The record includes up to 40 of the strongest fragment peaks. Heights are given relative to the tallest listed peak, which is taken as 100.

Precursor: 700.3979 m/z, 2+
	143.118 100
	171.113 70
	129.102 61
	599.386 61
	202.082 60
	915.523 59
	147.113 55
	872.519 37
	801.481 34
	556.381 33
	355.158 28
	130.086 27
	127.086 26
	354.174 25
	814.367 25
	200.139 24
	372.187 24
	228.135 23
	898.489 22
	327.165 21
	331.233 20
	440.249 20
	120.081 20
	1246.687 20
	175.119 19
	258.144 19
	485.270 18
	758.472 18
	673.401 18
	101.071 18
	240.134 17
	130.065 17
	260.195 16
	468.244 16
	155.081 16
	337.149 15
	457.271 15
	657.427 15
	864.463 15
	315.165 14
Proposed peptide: GLSNLNTTPK(+43.01)AIK
Match probability: 0.75
Measured neutral mass: 1398.781 Da
Peaks accounted for: y(1) at 147.113; y(2) at 260.195; y(3) at 331.233; y(5) at 599.386; y(7) at 801.481; y(8) at 915.523; b(2) at 171.113; b(3) at 258.144; b(4) at 372.187; b(5) at 485.270; y(1)-H2O at 129.102; y(1)-NH3 at 130.086; y(8)-NH3 at 898.489; b(3)-H2O at 240.134; b(4)-H2O at 354.174; b(4)-NH3 at 355.158; b(5)-NH3 at 468.244; a(2) at 143.118; int. NL-CO at 200.139; int. SN at 202.082; int. NL at 228.135; int. LSN at 315.165

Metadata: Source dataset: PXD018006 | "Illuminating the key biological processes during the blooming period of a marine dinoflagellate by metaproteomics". In terms of species, the sample is from Prorocentrum donghaiense. Experimental condition: material: cells (field phytoplankton); setting: coastal sea, dinoflagellate bloom area; extract: tryptic peptides, high-pH reversed-phase fraction. Enzymatic digestion was performed using trypsin. The fragmentation method was HCD, and the measurements were made on Q Exactive HF.